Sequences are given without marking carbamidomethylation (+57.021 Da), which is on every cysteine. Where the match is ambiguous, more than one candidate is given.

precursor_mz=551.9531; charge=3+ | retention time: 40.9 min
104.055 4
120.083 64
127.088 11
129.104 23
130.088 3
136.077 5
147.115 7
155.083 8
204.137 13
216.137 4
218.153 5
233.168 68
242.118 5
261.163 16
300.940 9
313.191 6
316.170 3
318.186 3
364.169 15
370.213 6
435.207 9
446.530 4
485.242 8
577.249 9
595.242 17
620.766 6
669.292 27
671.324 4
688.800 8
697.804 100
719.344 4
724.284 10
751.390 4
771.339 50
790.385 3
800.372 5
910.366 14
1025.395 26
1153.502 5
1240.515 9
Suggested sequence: KNYPTFLASEAQER - 0.60
Measured neutral mass: 1652.837 Da
Annotated peaks:
mz,ion
120.083,immonium F
485.242,b4-H2O
136.077,immonium Y
719.344,y6
751.390,b6

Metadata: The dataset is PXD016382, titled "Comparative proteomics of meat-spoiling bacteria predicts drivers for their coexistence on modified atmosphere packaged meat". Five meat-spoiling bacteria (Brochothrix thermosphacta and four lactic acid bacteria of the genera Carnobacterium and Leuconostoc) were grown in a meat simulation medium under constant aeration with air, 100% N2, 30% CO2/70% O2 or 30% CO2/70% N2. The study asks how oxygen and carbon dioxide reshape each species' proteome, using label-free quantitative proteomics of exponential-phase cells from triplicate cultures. Sample details: material: bacterial cells; medium: meat simulation medium; time: exponential growth phase. The protein sample was treated with trypsin for digestion. Measured on Q Exactive HF-X (HCD).